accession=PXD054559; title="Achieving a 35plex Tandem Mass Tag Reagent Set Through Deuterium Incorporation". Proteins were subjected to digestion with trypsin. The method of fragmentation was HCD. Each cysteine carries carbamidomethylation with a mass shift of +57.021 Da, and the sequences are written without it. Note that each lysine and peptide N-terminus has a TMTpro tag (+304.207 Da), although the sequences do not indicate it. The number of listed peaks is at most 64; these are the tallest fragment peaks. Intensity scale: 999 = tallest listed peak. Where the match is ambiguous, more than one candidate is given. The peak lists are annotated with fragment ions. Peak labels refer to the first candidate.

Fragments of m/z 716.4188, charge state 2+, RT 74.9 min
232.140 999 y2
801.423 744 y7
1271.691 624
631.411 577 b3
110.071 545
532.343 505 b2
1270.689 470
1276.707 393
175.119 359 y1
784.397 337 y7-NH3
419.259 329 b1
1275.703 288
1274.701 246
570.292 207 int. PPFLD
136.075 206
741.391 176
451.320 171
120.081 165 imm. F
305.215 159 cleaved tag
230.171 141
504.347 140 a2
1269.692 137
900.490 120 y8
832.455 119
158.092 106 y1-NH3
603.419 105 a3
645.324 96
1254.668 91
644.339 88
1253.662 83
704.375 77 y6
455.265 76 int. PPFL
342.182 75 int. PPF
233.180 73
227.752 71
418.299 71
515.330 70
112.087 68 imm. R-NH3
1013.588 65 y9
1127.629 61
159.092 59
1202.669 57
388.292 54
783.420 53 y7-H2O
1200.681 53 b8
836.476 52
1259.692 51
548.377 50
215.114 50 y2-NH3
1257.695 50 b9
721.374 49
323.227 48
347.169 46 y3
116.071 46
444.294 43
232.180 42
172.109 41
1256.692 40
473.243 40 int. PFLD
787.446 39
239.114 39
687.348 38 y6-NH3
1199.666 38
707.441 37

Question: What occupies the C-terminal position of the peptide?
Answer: Arginine, i.e. R.

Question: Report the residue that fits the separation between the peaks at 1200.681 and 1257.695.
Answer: The gap equals 57.014 and corresponds to glycine (G), which has a residue mass of 57.021.

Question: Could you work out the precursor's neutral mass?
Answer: 1430.823 Da, the result of (m/z minus 1.00728) times 2.

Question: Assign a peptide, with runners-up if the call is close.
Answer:
  NLVPPFLDGR	confident, 99%

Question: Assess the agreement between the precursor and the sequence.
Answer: Using the theoretical m/z of 716.4176, one obtains an error of +1.7 ppm.

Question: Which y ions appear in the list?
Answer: y1, y2, y3, y6, y7, y8 and y9.

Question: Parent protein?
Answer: Pre-mRNA-splicing factor ATP-dependent RNA helicase PRP16 (DHX38, Q92620), residues 411 to 420.

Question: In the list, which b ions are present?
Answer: b1, b2, b3, b8 and b9.